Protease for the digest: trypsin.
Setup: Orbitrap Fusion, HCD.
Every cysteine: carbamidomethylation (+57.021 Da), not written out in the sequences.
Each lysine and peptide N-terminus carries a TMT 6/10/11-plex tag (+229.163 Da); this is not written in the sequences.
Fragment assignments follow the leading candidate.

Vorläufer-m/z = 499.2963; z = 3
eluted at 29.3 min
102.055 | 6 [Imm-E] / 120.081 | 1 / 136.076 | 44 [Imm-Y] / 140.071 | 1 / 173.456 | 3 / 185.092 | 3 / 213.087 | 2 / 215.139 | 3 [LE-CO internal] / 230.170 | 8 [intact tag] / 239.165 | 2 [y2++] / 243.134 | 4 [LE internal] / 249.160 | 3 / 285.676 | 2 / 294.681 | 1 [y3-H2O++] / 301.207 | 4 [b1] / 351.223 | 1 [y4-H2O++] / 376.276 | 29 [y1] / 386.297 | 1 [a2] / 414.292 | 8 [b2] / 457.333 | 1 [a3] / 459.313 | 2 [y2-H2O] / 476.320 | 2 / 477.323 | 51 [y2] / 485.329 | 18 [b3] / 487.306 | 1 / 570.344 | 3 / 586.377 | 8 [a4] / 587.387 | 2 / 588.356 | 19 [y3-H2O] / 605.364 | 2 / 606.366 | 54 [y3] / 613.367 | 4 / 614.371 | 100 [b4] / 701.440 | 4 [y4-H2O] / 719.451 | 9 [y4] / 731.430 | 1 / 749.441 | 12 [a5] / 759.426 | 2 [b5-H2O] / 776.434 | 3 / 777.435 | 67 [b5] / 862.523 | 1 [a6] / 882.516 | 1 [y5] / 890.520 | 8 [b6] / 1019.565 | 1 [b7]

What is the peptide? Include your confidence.
1. ALAEYLETK: near certain

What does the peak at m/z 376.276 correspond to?
Identity of m/z 376.276: y1 - the last residue (K), charge 1+.